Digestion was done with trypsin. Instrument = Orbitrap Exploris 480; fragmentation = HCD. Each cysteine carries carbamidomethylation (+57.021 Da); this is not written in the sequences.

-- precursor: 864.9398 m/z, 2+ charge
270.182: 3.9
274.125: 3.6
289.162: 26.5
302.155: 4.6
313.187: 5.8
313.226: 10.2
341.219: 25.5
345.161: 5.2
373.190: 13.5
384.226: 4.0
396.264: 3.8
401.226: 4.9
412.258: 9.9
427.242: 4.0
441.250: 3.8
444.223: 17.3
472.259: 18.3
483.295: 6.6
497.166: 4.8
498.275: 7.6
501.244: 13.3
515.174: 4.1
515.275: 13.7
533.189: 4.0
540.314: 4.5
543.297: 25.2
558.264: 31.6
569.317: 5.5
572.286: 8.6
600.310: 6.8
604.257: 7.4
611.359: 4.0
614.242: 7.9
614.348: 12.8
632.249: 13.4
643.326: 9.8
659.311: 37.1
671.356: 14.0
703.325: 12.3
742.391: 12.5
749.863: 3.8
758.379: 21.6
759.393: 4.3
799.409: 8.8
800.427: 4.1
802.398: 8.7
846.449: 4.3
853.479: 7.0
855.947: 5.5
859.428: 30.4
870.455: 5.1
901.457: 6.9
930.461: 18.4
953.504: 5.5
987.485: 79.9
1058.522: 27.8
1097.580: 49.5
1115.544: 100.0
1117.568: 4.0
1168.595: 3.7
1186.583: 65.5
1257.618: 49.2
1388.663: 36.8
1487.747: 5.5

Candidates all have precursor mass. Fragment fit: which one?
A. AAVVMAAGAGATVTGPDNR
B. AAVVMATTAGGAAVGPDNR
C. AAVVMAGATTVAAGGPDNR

(A)
Matched b and y ions by option: 20 for A, 12 for B and 13 for C.

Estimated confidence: 99%
Peak identities:
270.18  int(AVV)
274.13  int(MAA)
289.16  y2
302.16  int(VMA)
313.23  a4
341.22  b4
373.19  int(VMAA)
472.26  b5
501.24  y4
543.30  b6
558.26  y5
659.31  y6
671.36  b8
742.39  b9
758.38  y7
799.41  b10
859.43  y8
870.46  b11
930.46  y9
987.49  y10
1058.52  y11
1115.54  y12
1186.58  y13
1257.62  y14
1388.66  y15